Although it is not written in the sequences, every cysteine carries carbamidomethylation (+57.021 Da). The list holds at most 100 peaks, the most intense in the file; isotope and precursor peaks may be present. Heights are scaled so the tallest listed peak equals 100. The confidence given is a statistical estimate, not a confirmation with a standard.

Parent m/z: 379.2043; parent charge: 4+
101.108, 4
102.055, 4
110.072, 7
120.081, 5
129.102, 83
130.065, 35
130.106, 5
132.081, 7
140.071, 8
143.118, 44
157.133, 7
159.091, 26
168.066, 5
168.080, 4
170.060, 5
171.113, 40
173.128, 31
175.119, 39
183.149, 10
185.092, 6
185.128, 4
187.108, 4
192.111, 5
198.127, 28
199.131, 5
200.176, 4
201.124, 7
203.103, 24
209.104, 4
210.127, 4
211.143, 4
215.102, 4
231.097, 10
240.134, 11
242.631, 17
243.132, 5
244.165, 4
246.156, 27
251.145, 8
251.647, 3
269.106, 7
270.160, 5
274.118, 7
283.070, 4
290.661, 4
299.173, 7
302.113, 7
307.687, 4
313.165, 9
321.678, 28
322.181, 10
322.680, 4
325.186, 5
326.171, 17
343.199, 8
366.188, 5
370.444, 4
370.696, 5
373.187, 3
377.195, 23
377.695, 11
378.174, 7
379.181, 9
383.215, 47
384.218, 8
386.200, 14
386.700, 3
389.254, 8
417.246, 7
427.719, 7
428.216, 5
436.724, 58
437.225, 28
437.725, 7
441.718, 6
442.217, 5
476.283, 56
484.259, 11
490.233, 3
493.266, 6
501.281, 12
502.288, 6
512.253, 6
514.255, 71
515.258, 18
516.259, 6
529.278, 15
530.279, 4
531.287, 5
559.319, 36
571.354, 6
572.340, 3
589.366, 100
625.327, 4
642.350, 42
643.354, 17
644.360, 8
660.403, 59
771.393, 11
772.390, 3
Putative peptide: KVDWLTEKMHAR (firm, 99%)
PTMs: none
Calculated mass: 1512.7871 Da
Share of listed intensity explained: 33%
Observed mass: 1512.788 Da
Order not fixed by the main ion series: K1-D3, L5-T6
Ion assignments:
- y(1)+, 175.119
- y(2)+, 246.156
- y(3)+, 383.215
- y(3)++, 192.111
- y(4)+, 514.255
- y(5)++, 321.678
- y(6)+, 771.393
- y(6)++, 386.200
- y(8)++, 493.266
- b(3)+, 343.199
- b(4)+, 529.278
- y(3)-NH3+, 366.188
- y(6)-H2O++, 377.195
- y(8)-H2O++, 484.259
- b(2)-NH3+, 211.143
- b(3)-H2O+, 325.186
- b(3)-NH3+, 326.171
- b(4)-NH3+, 512.253
- b(7)-H2O++, 427.719
- a(1)+, 101.108
- a(2)+, 200.176
- a(4)+, 501.281
- int. TEKM, 490.233
- immonium E, 102.055
- immonium H, 110.072
- immonium W, 159.091
- y(5)++ iso1, 322.181
- y(5)++ iso2, 322.680
- y(6)-H2O++ iso1, 377.695
- y(3)+ iso1, 384.218
- y(6)++ iso1, 386.700
- a(4)+ iso1, 502.288
- y(4)+ iso1, 515.258
- y(4)+ iso2, 516.259
- b(4)+ iso1, 530.279
- y(6)+ iso1, 772.390

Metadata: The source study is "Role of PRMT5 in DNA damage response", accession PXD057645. organism=Homo sapiens. The digestion used trypsin. Measured on Orbitrap Exploris 240 (HCD).